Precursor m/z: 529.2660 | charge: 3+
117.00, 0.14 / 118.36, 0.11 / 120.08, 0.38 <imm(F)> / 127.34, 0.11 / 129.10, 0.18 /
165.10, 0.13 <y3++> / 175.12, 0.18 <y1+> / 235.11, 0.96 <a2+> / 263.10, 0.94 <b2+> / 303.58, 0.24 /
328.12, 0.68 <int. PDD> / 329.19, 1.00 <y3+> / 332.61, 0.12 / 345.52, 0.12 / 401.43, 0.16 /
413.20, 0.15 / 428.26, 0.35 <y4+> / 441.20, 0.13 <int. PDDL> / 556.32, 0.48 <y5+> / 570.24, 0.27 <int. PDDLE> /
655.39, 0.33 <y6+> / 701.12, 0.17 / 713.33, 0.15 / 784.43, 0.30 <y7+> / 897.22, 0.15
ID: DFVPDDLEVQVPGR
Confidence in the match: very strong
PTMs: none
Mass error: -1.4 ppm
Share of listed intensity explained: 77%
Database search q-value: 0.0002
Source protein: Dehydrogenase/reductase SDR family member 12 (DHRS12, A6QP05)
Residues: 28-41
Observed mass: 1584.776 Da

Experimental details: Taxon: Bos taurus. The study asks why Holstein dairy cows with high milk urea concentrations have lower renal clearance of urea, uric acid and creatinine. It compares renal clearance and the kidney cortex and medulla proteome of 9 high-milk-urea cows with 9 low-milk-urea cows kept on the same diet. Experimental condition: strain: German Holstein; material: kidney cortex and medulla; medium: total mixed ration, 15% crude protein. Protease used: trypsin. Recorded on Q Exactive HF.